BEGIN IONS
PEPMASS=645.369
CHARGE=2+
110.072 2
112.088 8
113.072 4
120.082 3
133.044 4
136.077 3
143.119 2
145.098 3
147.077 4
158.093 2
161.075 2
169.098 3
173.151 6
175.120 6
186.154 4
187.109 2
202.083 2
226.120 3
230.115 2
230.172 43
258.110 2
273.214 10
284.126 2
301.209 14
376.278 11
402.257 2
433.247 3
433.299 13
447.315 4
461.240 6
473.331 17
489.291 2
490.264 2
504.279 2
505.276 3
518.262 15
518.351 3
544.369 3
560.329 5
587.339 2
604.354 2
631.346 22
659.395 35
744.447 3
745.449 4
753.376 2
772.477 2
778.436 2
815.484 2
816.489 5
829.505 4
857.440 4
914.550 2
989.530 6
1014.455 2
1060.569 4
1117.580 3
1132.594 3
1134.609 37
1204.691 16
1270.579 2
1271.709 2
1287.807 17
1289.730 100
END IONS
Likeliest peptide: [+229.1629]-AC[+57.0215]GLPEGK[+229.1629]
P(correct): 0.99
Next best: n/a
Mods: a TMT 6/10/11-plex tag on the N-terminus, carbamidomethylation on C2 and a TMT 6/10/11-plex tag on K8; Calculated monoisotopic mass: 1288.7215 Da; Backbone bonds with an ion: 6 of 7; Neutral mass: 1288.723 Da; Stretches of unproven order: P5-E6
Fragment ions: 133.044 [immonium C(cam)], 230.172 [whole tag], 273.214 [a1+], 284.126 [int. PEG], 301.209 [b1+], 376.278 [y1+], 433.247 [a2+], 433.299 [y2+], 461.240 [b2+], 490.264 [a3+], 518.262 [b3+], 631.346 [b4+], 659.395 [y4+], 772.477 [y5+], 829.505 [y6+], 857.440 [b6+], 989.530 [y7+], 1289.730 [parent+]

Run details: The analysed material came from Cupriavidus necator H16. Sample conditions: strain: H16; material: cells. The enzyme used for digestion was trypsin. Measured on Q Exactive. Fragment m/z values are singly charged equivalents where a charge could be assigned, and as recorded otherwise.